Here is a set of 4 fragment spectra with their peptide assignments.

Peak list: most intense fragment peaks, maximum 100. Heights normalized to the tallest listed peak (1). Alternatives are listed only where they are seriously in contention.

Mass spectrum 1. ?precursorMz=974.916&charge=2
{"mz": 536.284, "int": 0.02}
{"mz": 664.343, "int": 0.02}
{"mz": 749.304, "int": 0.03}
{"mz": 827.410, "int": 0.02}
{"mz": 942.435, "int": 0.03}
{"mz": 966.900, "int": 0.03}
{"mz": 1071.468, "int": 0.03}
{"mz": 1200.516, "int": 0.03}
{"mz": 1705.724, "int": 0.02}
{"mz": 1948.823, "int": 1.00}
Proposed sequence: NEIDNYEEDYQK(hib)M(ox)R [90%]
Calculated monoisotopic mass: 1947.8156 Da; Intensity explained: 98%; Backbone bonds with an ion: 7 of 13
Annotated peaks: y3 = 536.284; y4 = 664.343; b6 = 749.304; y5 = 827.410; y6 = 942.435; y7 = 1071.468; y8 = 1200.516; y12 = 1705.724; prec = 1948.823

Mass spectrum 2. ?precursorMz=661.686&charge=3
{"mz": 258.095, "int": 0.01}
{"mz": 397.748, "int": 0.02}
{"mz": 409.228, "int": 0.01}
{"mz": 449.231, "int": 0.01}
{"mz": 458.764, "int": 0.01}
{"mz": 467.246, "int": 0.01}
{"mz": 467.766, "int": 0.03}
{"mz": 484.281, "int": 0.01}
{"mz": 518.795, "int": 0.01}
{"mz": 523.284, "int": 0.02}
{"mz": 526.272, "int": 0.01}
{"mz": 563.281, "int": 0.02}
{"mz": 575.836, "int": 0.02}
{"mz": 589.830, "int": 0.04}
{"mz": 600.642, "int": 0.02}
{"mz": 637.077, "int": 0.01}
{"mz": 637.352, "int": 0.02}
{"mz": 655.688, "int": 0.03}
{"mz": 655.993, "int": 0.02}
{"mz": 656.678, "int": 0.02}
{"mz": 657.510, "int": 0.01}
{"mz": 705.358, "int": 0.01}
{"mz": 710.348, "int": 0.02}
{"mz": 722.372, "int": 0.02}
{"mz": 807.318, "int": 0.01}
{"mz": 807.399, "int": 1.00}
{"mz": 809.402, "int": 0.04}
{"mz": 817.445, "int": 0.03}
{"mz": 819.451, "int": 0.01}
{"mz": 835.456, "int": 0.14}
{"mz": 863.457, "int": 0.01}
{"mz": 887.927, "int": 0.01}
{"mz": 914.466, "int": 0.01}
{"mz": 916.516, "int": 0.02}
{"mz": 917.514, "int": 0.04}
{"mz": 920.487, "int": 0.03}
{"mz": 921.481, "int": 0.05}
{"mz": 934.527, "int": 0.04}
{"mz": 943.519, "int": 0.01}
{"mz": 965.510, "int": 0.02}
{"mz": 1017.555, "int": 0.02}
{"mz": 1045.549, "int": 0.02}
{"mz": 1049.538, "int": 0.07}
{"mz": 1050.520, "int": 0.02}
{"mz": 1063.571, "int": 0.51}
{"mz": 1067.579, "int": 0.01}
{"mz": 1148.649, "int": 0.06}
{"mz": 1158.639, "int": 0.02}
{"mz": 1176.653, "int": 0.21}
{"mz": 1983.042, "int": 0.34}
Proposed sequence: EKYSK(hib)IVEIPFNSTNK [85%]; or EK(hib)YSKIVEIPFNSTNK [5%]
Calculated monoisotopic mass: 1982.0361 Da; Intensity explained: 83%; Backbone bonds with an ion: 9 of 15
Annotated peaks (first sequence): b6-H2O++ = 409.228; y4 = 449.231; b7-H2O++ = 458.764; b7++ = 467.766; b8-H2O++ = 523.284; y5 = 563.281; b10++ = 637.352; prec-H2O+++ = 655.688; y6 = 710.348; b5 = 722.372; y7 = 807.399; b6-H2O = 817.445; b6 = 835.456; y14++ = 863.457; b7-H2O = 916.516; y8 = 920.487; b7 = 934.527; b8-H2O = 1045.549; y9 = 1049.538; b8 = 1063.571; b9-H2O = 1158.639; b9 = 1176.653; prec = 1983.042

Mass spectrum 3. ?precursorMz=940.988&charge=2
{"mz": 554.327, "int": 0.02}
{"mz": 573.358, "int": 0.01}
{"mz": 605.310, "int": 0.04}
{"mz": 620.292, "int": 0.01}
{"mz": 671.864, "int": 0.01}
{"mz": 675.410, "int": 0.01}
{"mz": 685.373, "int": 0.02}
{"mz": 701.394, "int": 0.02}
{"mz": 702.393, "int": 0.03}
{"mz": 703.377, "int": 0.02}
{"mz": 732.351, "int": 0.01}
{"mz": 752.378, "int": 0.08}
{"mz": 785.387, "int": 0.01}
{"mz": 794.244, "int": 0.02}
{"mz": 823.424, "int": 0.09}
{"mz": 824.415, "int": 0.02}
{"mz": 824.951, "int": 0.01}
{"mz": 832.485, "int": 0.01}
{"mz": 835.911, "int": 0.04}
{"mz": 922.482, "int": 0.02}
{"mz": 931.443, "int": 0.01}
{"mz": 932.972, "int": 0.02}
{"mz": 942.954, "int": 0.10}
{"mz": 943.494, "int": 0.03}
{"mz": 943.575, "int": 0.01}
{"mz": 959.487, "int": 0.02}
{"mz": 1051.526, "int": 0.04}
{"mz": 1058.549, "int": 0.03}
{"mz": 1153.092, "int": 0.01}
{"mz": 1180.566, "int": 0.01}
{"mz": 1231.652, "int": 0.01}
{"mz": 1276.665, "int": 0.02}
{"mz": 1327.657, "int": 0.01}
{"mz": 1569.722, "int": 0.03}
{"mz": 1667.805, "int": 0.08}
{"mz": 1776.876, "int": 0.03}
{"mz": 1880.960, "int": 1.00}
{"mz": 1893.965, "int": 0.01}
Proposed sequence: VLVGANFEEVAFDEK(hib)K [85%]; or other [15%]
Calculated monoisotopic mass: 1879.9567 Da; Intensity explained: 72%; Backbone bonds with an ion: 8 of 15
Annotated peaks: b6 = 554.327; y4 = 605.310; b7 = 701.394; y5 = 752.378; y6 = 823.424; y7 = 922.482; b9 = 959.487; y8 = 1051.526; b10 = 1058.549; y9 = 1180.566; b12 = 1276.665; y13 = 1569.722; prec = 1880.960

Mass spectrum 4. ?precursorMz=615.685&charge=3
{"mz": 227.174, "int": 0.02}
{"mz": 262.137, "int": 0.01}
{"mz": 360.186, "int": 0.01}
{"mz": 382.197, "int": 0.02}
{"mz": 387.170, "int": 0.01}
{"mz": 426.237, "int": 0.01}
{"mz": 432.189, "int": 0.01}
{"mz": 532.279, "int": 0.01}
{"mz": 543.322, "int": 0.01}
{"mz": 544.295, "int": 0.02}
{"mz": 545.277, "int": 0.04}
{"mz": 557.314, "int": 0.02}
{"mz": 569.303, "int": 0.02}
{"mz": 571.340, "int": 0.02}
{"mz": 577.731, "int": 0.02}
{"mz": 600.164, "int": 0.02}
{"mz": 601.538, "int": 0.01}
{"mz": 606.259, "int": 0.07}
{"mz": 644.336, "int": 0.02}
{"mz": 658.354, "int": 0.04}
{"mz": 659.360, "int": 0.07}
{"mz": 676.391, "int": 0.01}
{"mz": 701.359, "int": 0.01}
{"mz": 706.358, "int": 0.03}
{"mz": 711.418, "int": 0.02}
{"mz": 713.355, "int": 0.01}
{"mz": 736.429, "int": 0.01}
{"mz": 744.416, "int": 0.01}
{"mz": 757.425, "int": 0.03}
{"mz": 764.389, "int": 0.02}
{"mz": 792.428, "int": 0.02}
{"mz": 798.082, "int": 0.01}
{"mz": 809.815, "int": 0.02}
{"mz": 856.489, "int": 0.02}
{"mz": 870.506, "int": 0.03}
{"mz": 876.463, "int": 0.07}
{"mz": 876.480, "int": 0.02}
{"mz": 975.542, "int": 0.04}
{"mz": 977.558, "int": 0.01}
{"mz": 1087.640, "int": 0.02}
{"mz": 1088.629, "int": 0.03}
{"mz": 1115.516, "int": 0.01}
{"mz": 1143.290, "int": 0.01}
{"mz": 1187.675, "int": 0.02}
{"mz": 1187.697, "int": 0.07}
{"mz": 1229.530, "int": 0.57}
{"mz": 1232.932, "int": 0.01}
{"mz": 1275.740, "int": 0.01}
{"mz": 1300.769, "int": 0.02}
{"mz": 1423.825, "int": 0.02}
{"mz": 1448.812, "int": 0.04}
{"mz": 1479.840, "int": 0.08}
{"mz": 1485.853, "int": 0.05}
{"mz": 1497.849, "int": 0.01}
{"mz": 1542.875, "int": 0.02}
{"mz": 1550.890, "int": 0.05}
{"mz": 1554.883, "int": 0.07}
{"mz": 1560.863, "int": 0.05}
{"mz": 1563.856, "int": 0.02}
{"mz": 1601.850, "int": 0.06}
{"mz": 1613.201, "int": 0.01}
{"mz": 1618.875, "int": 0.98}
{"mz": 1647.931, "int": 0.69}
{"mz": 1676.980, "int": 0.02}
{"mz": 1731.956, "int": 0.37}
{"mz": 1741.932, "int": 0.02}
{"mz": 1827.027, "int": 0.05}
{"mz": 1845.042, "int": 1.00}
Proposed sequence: LLGNM(ox)IVIVLGHHLGKD [99%]
Calculated monoisotopic mass: 1844.0342 Da; Intensity explained: 55%; Backbone bonds with an ion: 12 of 16; Peptide ends: one end was not made by the enzyme
Annotated peaks: b2 = 227.174; y2 = 262.137; y7++ = 382.197; internal LGNM(ox) = 432.189; b5 = 545.277; y5 = 569.303; b6 = 658.354; y6 = 706.358; b7 = 757.425; b16++ = 856.489; b8 = 870.506; y8 = 876.463; y9 = 975.542; y10 = 1088.629; y11 = 1187.697; y12 = 1300.769; y14-CH4SO = 1497.849; y15-NH3 = 1601.850; y15 = 1618.875; y16 = 1731.956; prec = 1845.042

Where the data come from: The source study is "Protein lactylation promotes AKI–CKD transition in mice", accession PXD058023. The origin of the sample is Mus musculus. Proteolytic enzyme: trypsin. The instrument was timsTOF Pro. The software merged each recognised isotope cluster into one peak at charge 1.